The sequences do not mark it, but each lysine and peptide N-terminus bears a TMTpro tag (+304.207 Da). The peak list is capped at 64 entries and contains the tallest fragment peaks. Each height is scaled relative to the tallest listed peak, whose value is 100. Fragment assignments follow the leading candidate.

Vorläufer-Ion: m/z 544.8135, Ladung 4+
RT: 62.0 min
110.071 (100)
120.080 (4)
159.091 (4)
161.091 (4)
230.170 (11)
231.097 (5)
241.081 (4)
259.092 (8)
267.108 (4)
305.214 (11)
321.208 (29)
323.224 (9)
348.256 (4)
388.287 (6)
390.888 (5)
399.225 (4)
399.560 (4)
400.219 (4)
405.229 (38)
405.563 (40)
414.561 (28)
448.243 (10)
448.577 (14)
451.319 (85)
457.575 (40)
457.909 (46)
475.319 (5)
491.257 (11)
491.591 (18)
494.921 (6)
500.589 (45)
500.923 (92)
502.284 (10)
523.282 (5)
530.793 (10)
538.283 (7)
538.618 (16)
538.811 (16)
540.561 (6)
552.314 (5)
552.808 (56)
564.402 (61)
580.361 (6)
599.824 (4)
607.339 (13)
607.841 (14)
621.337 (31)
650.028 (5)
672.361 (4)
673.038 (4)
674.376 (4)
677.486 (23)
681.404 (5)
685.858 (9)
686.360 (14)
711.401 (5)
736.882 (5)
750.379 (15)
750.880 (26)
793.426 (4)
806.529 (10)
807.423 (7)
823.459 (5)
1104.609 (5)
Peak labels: {"110.071": "imm H", "159.091": "imm W", "231.097": "EE-28 internal", "241.081": "EE-18 internal", "259.092": "EE internal", "267.108": "HE internal", "305.214": "intact tag", "414.561": "b8(3+)", "451.319": "y1", "457.575": "b9(3+)", "457.909": "b9(3+) iso1", "500.589": "b10(3+)", "502.284": "b6(2+)", "538.283": "b11(3+)", "540.561": "precursor-17(4+)", "552.808": "b7(2+)", "564.402": "y2", "607.339": "y8-17(2+)", "607.841": "y8-17(2+) iso1", "621.337": "b8(2+)", "677.486": "y3", "685.858": "b9(2+)", "686.360": "b9(2+) iso1", "750.379": "b10(2+)", "750.880": "b10(2+) iso1", "806.529": "y4", "1104.609": "b7"}
Best hit: RVWEAGTHEELLK [99%]
Modifications: only the fixed ones
Molecular formula: C86[13C]14H160N22[15N]4O27
Calculated mass: 2175.2297 Da
Error: -2.2 ppm
Intensity explained: 62%
Bond coverage: 7 of 12
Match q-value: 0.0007
Protein: Mitochondrial potassium channel ATP-binding subunit (ABCB8, Q9NUT2)
Residues: 686-698
Taxon: Homo sapiens
Termini: one end was not made by the enzyme

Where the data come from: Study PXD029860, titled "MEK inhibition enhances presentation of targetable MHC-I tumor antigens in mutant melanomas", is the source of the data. Taxonomy: Homo sapiens. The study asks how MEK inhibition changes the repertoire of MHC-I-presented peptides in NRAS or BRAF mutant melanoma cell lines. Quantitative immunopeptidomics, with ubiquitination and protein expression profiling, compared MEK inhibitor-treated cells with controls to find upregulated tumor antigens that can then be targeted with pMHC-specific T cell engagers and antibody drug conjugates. Sample details: strain: SK-MEL-28; material: melanoma cells. For digestion, trypsin was used. Fragment spectra were generated by HCD and measured on Orbitrap Exploris 480.